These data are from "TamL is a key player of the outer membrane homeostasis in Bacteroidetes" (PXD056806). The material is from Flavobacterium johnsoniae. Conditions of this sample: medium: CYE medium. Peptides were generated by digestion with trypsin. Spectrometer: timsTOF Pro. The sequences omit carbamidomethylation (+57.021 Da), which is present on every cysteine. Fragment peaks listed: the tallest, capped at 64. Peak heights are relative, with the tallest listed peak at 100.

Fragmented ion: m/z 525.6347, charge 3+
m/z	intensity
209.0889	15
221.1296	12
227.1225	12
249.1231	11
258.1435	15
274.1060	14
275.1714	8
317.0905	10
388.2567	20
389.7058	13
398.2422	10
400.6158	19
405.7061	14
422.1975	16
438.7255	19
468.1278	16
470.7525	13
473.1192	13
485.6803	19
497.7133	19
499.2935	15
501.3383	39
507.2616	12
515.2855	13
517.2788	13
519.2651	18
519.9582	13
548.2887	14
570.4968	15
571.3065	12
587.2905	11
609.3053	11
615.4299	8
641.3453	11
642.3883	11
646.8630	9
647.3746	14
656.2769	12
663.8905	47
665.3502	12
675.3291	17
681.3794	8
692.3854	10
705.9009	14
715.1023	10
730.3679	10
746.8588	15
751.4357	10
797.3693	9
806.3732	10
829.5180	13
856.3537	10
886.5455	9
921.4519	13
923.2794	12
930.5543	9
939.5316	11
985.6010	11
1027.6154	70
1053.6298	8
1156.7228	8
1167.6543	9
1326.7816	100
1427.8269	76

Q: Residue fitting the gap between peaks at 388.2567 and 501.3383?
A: The distance between the peaks is 113.0816, which fits the residue mass of leucine or isoleucine (L/I), 113.0841.

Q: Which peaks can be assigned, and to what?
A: 275.1714 (y2 +QK), 388.2567 (y3 +I), 501.3383 (y4 +L), 829.5180 (y7 +NTI), 930.5543 (y8 +T), 1027.6154 (y9 +P), 1326.7816 (y12 +GNK), 663.8905 (y12^2+), 1427.8269 (y13 +T), 249.1231 (b2 +FT), 548.2887 (b5 +GNK), 258.1435 (y2-NH3), 422.1975 (b8-NH3^2+), 705.9009 (b13-H2O^2+), 221.1296 (a2), 519.9582 (precursor-NH3^3+)

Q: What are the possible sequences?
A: FTGNKPTNTILIQK [0.99]

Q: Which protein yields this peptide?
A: Glucose-6-phosphate isomerase (pgi, A0A1M5S0I3), residues 463 to 476.